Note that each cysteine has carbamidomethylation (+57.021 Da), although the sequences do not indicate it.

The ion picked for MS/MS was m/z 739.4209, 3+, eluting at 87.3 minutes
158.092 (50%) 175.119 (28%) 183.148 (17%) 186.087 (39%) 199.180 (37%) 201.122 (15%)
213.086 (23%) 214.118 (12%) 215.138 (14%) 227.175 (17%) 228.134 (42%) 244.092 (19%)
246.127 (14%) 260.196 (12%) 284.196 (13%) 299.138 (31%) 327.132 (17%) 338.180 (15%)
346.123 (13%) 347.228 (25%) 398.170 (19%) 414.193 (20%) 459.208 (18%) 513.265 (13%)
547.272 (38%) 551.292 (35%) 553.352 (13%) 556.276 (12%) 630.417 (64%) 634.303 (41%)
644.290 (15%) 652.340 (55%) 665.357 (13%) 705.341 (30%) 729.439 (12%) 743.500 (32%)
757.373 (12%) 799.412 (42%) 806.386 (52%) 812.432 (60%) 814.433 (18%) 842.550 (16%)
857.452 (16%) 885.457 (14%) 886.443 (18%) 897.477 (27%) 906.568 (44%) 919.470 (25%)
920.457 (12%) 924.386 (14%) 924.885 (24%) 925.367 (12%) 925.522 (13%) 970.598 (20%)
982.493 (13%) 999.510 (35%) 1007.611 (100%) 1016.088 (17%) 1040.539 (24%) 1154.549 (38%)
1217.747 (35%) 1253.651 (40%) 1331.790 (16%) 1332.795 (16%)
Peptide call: NATDEIIKNPLTYLGLLSLK (99%)
Monoisotopic mass: 2215.2464 Da
Backbone bonds with an ion: 11 of 19
Protein match: Uncharacterized protein (A0A7M7GG89)
Protein positions: 280-299
Taxon: Nasonia vitripennis
Precursor neutral mass: 2215.241 Da
Assignments:
y2	260.196
y3	347.228
y6	630.417
y7	743.500
y8	906.568
y9	1007.611
y11	1217.747
y12	1331.790
y18++	1016.088
b2	186.087
b6	644.290
b7	757.373
b8	885.457
b9	999.510
a2	158.092
LGL internal	284.196
TDE internal	346.123
TDEI internal	459.208
y12 M+1	1332.795

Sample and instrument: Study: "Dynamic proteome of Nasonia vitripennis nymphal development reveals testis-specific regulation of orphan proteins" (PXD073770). Sample: Nasonia vitripennis. Digestion protease: trypsin. Measured on Q Exactive HF.